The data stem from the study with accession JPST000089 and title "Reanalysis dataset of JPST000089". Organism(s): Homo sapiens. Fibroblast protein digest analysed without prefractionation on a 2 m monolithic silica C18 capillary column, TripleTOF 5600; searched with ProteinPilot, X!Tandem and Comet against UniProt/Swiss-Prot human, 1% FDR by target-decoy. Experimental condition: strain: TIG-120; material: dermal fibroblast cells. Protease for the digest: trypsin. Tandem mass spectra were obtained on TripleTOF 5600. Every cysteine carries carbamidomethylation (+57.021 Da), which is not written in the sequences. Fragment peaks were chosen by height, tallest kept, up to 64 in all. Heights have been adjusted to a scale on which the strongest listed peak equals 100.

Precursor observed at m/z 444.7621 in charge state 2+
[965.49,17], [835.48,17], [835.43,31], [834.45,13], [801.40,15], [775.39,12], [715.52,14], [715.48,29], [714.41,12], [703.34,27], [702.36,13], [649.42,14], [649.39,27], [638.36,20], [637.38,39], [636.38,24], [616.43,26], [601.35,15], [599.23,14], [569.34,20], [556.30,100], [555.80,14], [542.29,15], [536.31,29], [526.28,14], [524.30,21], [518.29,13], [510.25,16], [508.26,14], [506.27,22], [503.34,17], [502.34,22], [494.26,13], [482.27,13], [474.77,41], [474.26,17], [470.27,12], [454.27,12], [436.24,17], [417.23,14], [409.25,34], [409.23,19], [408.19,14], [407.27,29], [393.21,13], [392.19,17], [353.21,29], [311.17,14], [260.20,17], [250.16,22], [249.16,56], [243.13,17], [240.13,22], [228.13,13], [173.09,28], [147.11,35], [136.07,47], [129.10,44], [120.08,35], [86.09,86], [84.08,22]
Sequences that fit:
* [Gln->pyro-Glu]-QKLEFLK | 99%
Modifications: cyclisation to pyroglutamate on the N-terminus; Elemental formula: C43H69N9O11; Theoretical neutral mass: 887.5117 Da; Intensity explained: 25%; Backbone bonds with an ion: 5 of 6; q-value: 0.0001; Source protein: Transmembrane 9 superfamily member 2 (TM9SF2, Q99805); Organism: Homo sapiens; Observed mass: 887.510 Da; Order taken from the database: Q1-K2
Fragment assignments:
84.08 → imm K-NH3
86.09 → imm L/I
120.08 → imm F
147.11 → y1+
240.13 → b2+
260.20 → y2+
353.21 → b3+
407.27 → y3+
436.24 → parent-NH3++
518.29 → y4-H2O+
536.31 → y4+
649.39 → y5+